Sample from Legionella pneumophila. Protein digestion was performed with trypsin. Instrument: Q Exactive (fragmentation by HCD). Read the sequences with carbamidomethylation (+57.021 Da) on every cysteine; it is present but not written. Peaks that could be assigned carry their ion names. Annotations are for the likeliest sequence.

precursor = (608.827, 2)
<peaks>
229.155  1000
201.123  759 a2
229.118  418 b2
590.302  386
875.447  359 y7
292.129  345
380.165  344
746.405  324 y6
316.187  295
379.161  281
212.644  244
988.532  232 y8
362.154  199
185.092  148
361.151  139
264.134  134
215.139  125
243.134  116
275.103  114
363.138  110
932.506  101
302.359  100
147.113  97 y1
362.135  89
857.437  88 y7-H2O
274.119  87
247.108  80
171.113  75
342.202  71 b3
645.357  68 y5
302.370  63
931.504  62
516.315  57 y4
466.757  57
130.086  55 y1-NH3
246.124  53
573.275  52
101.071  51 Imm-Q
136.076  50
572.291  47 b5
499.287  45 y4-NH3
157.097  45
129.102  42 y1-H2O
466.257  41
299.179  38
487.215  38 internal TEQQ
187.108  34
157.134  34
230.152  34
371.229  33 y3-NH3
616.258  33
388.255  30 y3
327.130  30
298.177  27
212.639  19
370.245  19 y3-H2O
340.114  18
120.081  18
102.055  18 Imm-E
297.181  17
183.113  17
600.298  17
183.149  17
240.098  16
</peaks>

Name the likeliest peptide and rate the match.
DIIETEQQIK
Posterior probability: 99%

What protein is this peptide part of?
Alpha-L-glutamate ligase-like protein (I8Y58_001142, A0AAN5KQ96), residues 58 to 67; the same sequence is also encoded elsewhere (other genes: 4).

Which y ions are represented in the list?
y1, y3, y4, y5, y6, y7 and y8.

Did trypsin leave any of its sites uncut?
The peptide contains none.